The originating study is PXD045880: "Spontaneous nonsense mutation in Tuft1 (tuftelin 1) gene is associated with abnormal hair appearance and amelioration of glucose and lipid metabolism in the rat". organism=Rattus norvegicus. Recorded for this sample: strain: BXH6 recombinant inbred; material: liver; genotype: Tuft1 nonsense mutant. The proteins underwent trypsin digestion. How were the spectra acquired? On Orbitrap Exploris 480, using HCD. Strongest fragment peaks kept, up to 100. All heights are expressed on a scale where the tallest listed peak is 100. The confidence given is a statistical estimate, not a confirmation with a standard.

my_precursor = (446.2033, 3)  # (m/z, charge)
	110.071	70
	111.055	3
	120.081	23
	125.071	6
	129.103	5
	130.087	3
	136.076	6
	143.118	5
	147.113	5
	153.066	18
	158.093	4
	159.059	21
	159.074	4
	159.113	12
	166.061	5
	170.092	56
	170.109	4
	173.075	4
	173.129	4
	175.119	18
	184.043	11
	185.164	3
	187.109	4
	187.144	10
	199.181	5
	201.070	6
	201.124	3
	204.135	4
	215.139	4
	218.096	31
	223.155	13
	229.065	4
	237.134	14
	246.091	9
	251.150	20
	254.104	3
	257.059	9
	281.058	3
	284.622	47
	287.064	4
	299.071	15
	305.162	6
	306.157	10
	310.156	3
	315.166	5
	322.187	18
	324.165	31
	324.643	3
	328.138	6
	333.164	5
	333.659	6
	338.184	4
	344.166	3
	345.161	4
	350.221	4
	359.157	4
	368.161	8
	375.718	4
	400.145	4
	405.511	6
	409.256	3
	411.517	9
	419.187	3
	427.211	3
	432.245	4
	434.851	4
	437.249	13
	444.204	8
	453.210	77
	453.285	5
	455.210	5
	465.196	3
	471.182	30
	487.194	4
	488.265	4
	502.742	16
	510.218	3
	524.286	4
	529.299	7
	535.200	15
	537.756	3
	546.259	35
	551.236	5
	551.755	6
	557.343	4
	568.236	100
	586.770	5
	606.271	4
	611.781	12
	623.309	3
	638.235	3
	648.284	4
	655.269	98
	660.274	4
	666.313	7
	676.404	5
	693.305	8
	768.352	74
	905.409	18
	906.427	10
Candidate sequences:
1. NMSVHLSPC(+45.99)FR, 99%
Precursor error: -0.4 ppm
Bonds covered: 10 of 10
Measured neutral mass: 1335.588 Da
Stretches of unproven order: none
Assignments:
imm(H)	110.071
imm(F)	120.081
y1-NH3	158.093
internal SV-CO	159.113
internal LS-CO	173.129
y1	175.119
internal SV	187.109
internal LS	201.124
a2	218.096
internal HL-CO	223.155
b2-NH3	229.065
internal VH	237.134
b2	246.091
internal HL	251.150
y4^2	284.622
y2-NH3	305.162
internal SVH-H2O	306.157
y2	322.187
internal SVH	324.165
y5^2	328.138
internal HLS	338.184
internal VHL	350.221
internal SVHL	437.249
y7-H2O^2	444.204
y7^2	453.210
internal MSVH	455.210
y3	471.182
y8^2	502.742
y9^2	546.259
b5-H2O	551.236
y4	568.236
y10^2	611.781
y5	655.269
y6	768.352
y7	905.409